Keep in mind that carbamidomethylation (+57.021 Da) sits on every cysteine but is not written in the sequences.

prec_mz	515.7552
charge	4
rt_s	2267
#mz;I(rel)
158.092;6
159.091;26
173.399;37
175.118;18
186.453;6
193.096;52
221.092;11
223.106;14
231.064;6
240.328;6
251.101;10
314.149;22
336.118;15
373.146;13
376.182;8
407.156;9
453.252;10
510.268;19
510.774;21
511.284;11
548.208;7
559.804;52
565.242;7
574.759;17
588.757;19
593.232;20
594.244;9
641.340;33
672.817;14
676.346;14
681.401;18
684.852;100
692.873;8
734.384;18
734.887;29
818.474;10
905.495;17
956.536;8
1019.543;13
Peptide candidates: {"GYN[Deamidated]AWVSYVNSHGGLLGHK": "firm"}
Modifications: deamidation on N3
Elemental formula: C94H134N26O27
Error: +0.3 ppm
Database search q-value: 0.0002
From protein: Leucine-binding protein domain-containing protein (FEAC_09740, A0A0D8FYA6)
Protein's organism: Ferrimicrobium acidiphilum
Precursor neutral mass: 2058.992 Da
Annotation: y7+ (681.401); y8+ (818.474); y9+ (905.495); y9++ (453.252); y10+ (1019.543); y10++ (510.268); y11++ (559.804); y12++ (641.340); y13++ (684.852); y14++ (734.384); b2+ (221.092); b3+ (336.118); b4+ (407.156); b5+ (593.232); y13-NH3++ (676.346); a2+ (193.096); a5+ (565.242); int. SY-CO (223.106); int. SY (251.101); imm(W) (159.091); y10++ M+1 (510.774); y14++ M+1 (734.887)

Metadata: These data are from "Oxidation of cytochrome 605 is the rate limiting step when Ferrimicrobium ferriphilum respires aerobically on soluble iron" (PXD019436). Material from Ferrimicrobium acidiphilum DSM 19497 was analysed. Sample details: run type: fraction series; strain: DSM 19497; material: cells; fraction: basic reverse phase fraction 03. Protease used: trypsin. The peptide ions were fragmented by HCD; the mass spectrometer was Orbitrap Fusion.